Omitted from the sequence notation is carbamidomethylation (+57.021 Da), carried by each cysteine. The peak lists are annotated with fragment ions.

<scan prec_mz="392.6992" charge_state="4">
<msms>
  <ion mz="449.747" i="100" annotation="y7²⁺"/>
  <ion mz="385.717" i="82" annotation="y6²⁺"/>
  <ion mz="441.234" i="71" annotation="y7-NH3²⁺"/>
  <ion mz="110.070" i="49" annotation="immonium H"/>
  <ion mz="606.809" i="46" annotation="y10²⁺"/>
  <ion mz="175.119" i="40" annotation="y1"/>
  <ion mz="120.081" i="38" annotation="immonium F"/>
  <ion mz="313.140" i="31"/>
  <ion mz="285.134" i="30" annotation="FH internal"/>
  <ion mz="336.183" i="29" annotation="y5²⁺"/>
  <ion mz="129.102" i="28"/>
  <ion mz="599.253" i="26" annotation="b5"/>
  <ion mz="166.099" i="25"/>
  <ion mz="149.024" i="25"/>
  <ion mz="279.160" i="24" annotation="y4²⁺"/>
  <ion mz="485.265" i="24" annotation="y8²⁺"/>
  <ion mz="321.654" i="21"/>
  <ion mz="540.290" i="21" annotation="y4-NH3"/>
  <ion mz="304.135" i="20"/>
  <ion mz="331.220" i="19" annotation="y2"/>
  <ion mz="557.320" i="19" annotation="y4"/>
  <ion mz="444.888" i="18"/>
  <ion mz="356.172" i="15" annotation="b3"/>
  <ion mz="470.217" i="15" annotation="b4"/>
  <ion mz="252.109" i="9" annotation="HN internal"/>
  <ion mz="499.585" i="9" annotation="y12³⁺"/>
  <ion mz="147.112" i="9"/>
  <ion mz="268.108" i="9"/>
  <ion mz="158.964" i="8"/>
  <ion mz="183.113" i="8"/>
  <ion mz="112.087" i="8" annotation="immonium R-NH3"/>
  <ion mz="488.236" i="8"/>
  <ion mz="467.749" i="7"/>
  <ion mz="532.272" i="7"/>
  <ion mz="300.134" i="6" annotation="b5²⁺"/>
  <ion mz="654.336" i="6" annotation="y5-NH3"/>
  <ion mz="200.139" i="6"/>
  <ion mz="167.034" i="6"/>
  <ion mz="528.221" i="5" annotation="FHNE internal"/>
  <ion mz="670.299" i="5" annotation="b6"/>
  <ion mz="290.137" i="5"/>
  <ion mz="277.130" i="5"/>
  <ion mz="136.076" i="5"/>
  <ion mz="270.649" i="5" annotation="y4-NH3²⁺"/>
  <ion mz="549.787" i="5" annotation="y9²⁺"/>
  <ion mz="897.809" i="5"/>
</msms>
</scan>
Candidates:
* AFHNEAQVNPERR	99%
Formula: C66H102N24O21
Theoretical neutral mass: 1566.7651 Da
Precursor error: +1.6 ppm
Matched intensity: 74%
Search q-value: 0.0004
Protein: T-complex protein 1 subunit alpha (tcp1.L, Q7ZXN9)
Location: 469-481
Measured neutral mass: 1566.768 Da
Residues the ladder does not order: F2-H3, P10-E11

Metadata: In terms of species, the sample is from Xenopus laevis. The study asks how folate receptor 1 (FOLR1) acts during neural tube formation beyond its role in folate transport. FOLR1 was immunoprecipitated from lysates of neurulating Xenopus laevis embryos, and the co-precipitated proteins were identified by LC-MS/MS. Control immunoprecipitations used anti-GFP antibody or normal rabbit IgG. Protein digestion was performed with trypsin. Spectra were acquired on Q Exactive.